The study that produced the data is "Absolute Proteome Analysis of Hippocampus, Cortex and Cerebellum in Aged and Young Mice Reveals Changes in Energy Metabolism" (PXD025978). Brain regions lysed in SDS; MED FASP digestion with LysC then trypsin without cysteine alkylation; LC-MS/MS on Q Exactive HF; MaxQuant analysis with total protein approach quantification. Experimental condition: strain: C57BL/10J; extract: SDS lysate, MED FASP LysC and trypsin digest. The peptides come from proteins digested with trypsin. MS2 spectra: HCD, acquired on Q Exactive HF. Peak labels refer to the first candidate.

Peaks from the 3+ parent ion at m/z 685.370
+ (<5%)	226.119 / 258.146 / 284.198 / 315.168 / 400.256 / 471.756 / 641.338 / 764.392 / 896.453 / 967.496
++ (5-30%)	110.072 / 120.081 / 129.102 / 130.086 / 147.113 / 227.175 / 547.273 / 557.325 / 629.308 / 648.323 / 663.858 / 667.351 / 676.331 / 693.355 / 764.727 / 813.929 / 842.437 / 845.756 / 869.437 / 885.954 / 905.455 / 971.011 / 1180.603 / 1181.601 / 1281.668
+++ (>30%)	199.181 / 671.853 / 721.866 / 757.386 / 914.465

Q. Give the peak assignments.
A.
147.113 y1 +K
547.273 y5
648.323 y6 +T
693.355 y14²⁺
721.866 y15²⁺ +G
757.386 y16²⁺ +A
813.929 y17²⁺ +L
842.437 y18²⁺ +G
885.954 y19²⁺ +S
914.465 y20²⁺ +G
971.011 y21²⁺ +L
227.175 b2 +LL
284.198 b3 +G
129.102 y1-H2O
130.086 y1-NH3
258.146 y2-H2O
905.455 y20-H2O²⁺
199.181 a2
315.168 int(LGSG)

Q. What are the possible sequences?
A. LLGSGLAGGSSRGPPVTPSSEK
Confidence in the match: secure

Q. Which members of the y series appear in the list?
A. y1, y5, y6, y14, y15, y16, y17, y18, y19, y20 and y21.